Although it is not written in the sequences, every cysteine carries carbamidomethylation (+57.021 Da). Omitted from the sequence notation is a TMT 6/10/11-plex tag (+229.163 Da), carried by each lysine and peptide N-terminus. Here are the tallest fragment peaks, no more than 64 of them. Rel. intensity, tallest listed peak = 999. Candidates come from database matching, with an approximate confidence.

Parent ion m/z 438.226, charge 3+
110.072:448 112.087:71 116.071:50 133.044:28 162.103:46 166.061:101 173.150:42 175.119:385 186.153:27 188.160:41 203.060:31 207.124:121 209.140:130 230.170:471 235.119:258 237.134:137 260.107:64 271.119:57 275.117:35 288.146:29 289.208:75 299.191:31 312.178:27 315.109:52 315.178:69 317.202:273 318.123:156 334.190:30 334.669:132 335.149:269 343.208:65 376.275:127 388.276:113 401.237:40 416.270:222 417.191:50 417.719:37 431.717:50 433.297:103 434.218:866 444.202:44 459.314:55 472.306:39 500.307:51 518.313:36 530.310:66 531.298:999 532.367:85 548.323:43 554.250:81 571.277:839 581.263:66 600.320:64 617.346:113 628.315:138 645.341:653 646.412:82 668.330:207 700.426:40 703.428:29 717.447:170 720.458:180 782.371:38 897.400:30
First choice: SVDNPHVCR
Match confidence: 99%
Calculated mass: 1311.6557 Da
Explained intensity: 78%
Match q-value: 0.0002
Source protein: Epidermal growth factor receptor (EGFR, P00533)
Residues: 768-776
Peak identities:
m/z 175.119: y1+ +R
m/z 335.149: y2+ +C
m/z 434.218: y3+ +V
m/z 571.277: y4+ +H
m/z 668.330: y5+ +P
m/z 334.669: y5++
m/z 782.371: y6+ +N
m/z 897.400: y7+ +D
m/z 317.202: b1+ +S
m/z 416.270: b2+ +V
m/z 531.298: b3+ +D
m/z 645.341: b4+ +N
m/z 318.123: y2-NH3+
m/z 417.191: y3-NH3+
m/z 554.250: y4-NH3+
m/z 628.315: b4-NH3+
m/z 431.717: b6-NH3++
m/z 289.208: a1+
m/z 388.276: a2+
m/z 617.346: a4+
m/z 207.124: internal-PH-CO
m/z 209.140: internal-HV-CO
m/z 235.119: internal-PH
m/z 237.134: internal-HV
m/z 260.107: internal-VC
m/z 334.190: internal-PHV
m/z 110.072: immonium H
m/z 112.087: immonium R-NH3
m/z 133.044: immonium C(cam)
m/z 230.170: tag ion

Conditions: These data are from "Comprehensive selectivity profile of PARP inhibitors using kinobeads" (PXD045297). This one is from Homo sapiens. Sample details: material: lysate mix of HEK293, K-562, HepG2 cells and placenta; method: kinobeads pull-down, TMT labelled. The sample was digested using trypsin.